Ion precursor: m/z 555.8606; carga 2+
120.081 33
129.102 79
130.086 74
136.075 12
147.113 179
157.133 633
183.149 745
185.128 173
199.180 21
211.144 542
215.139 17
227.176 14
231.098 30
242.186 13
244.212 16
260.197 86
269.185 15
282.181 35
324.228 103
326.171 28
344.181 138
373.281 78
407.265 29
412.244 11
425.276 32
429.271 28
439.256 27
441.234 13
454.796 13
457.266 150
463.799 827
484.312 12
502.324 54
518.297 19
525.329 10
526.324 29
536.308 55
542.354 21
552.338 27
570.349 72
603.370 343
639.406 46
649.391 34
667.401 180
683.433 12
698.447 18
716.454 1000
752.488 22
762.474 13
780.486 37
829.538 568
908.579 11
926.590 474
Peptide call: ALPLITELLK
Chance of being right: 99%
PTMs: none
Elemental formula: C53H95N11O14
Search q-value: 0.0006
Measured neutral mass: 1109.707 Da
Annotated peaks: 129.10: y1-18, 130.09: y1-17, 147.11: y1, 157.13: a2, 183.15: int(LP-28), 185.13: b2, 199.18: int(LI-28), 211.14: int(LP), 215.14: int(IT), 227.18: int(LI), 231.10: int(TE), 242.19: y2-18, 260.20: y2, 282.18: b3, 324.23: int(LPL), 326.17: int(ITE-18), 344.18: int(ITE), 373.28: y3, 425.28: int(PLIT), 454.80: y8-18^2, 457.27: int(LITE), 463.80: y8^2, 484.31: y4-18, 502.32: y4, 603.37: y5, 667.40: int(PLITEL), 698.45: y6-18, 716.45: y6, 829.54: y7, 908.58: y8-18, 926.59: y8

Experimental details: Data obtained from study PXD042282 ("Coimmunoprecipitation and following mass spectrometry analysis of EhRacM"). Species: Entamoeba histolytica HM-1:IMSS. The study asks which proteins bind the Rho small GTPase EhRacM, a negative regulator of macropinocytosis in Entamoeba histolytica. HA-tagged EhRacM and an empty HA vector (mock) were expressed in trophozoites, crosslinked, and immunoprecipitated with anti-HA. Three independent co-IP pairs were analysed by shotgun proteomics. Recorded for this sample: strain: HM-1:IMSS; material: trophozoites; genotype: empty vector (pEhEx-HA mock); treatment: DSP crosslinking; medium: BIS medium; extract: anti-HA co-immunoprecipitation eluate. Digestion enzyme: trypsin. These spectra were measured on Orbitrap Fusion Lumos.